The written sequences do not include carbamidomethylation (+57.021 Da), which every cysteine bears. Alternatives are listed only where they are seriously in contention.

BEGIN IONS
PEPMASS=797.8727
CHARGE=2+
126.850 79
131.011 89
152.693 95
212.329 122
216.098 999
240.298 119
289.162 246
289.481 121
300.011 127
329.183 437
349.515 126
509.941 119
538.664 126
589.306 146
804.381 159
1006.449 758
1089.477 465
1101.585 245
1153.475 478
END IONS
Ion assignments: y2 +NR 289.162 | y7 804.381 | y9 +SD 1006.449 | y10 +M(+15.99) 1153.475 | b2 +SQ 216.098 | b3 +L 329.183 | b5 +IM(+15.99) 589.306 | y10-64 1089.477
Interpretation: SQLIM(+15.99)SDSEALDNR
Posterior probability: 90%
PTMs: oxidation on M5
Calculated mass: 1593.7305 Da
Intensity explained: 73%
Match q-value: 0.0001
Neutral mass: 1593.731 Da
Residues the ladder does not order: S1-Q2, S6-D7, S8-D12, N13-R14

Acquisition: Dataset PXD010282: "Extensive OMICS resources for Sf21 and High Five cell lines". Species in the dataset: Spodoptera frugiperda and Trichoplusia ni. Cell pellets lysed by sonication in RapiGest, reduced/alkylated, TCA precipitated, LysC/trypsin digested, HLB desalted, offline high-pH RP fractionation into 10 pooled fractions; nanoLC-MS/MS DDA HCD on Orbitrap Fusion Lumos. The sample: strain: High Five; material: cells; extract: tryptic peptides, high pH reversed-phase prefractionated; method: MaxQuant Andromeda peak list, HCD FTMS. Protease used: trypsin. Processing: isotope clusters collapsed and converted to charge 1; other peaks left as measured.